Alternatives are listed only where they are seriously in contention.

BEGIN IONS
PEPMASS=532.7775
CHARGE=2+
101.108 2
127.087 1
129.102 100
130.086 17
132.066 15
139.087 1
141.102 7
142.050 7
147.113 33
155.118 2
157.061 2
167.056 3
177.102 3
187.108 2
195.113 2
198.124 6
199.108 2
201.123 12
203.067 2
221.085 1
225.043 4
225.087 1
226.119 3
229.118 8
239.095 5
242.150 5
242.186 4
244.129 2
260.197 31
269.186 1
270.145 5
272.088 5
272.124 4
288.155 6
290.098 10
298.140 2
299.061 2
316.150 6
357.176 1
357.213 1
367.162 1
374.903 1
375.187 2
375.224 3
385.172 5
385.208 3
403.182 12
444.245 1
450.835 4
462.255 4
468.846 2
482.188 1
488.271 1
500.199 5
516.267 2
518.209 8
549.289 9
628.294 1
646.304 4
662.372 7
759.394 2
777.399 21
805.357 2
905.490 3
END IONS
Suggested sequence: TK[+58.0055]DLSSDIK [tentative]; or [+58.0055]-TKDLSSDIK [speculative]
Observed mass: 1063.540 Da
Peak labels (top candidate):
m/z 129.102: y1-18
m/z 147.113: y1
m/z 260.197: y2
m/z 777.399: y7
m/z 130.086: y1-17
m/z 403.182: b3
m/z 290.098: internal SSD
m/z 549.289: y5
m/z 662.372: y6
m/z 288.155: b2
m/z 316.150: internal DLS
m/z 270.145: b2-18
m/z 272.088: internal SSD-18
m/z 385.172: b3-18
m/z 242.186: y2-18
m/z 462.255: y4
m/z 375.224: y3
m/z 759.394: y7-18
m/z 375.187: a3
m/z 101.108: Imm-K
m/z 298.140: internal DLS-18
m/z 516.267: b4
m/z 805.357: b7
m/z 488.271: a4
m/z 444.245: y4-18
m/z 357.213: y3-18

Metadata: Biological source: Rattus norvegicus. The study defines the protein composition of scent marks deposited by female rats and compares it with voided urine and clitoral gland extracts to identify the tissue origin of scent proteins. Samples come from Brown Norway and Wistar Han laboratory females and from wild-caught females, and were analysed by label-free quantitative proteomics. Recorded for this sample: method: nanoLC-MS/MS, data-dependent acquisition, label-free. The proteins underwent trypsin digestion.